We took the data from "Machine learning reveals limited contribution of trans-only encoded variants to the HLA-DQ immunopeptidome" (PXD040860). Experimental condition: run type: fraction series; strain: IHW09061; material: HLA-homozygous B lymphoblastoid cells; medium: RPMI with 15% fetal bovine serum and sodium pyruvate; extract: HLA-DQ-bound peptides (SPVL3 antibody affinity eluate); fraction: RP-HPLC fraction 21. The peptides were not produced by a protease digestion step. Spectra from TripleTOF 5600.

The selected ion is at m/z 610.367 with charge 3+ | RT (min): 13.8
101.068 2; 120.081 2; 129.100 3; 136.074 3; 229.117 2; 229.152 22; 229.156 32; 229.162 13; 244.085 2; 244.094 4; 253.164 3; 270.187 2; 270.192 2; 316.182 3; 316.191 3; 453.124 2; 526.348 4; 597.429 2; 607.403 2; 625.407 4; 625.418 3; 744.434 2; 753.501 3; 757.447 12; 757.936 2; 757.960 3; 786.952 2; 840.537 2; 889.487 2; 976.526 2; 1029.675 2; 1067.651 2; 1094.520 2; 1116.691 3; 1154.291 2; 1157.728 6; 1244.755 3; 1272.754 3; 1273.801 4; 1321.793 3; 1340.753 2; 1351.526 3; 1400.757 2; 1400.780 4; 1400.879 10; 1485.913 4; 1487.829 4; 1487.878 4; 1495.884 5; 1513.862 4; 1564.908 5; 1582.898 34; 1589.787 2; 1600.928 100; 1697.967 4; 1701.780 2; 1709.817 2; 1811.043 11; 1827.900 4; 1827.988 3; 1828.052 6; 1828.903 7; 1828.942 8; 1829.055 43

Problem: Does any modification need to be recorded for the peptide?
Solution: No, none to report.

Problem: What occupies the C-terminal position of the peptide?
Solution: Leucine or isoleucine (L/I).

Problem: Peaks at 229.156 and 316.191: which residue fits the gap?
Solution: The gap amounts to 87.035; the matching residue is serine (S) at residue mass 87.032.

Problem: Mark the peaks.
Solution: 229.156 is y2, 316.191 is y3, 270.192 is b2, 526.348 is b4, 625.418 is b5, 753.501 is b6, 1029.675 is b8, 1157.728 is b9, 1272.754 is b10, 1400.780 is b11, 1513.862 is b12, 757.447 is b12++, 1600.928 is b13, 1697.967 is b14, 253.164 is b2-NH3, 607.403 is b5-H2O, 1495.884 is b12-H2O, 1582.898 is b13-H2O, 597.429 is a5, 1244.755 is a10, 1485.913 is a12, 1829.055 is precursor, 244.094 is int QD, 136.074 is Y immonium, 757.936 is b12++ isotope, 757.960 is b12++ isotope

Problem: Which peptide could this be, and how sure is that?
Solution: LRQKVKYLQDQLSPL
Assignment confidence: almost certain, 99%
Alternatives: none

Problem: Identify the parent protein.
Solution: TNFAIP3-interacting protein 1 (TNIP1, Q15025), residues 391 to 405.

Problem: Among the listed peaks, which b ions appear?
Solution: b2, b4, b5, b6, b8, b9, b10, b11, b12, b13 and b14.

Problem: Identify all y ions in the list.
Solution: y2 and y3.

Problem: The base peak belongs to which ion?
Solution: The peak at m/z 1600.928 is b13: the first 13 residues (LRQKVKYLQDQLS), charge 1+.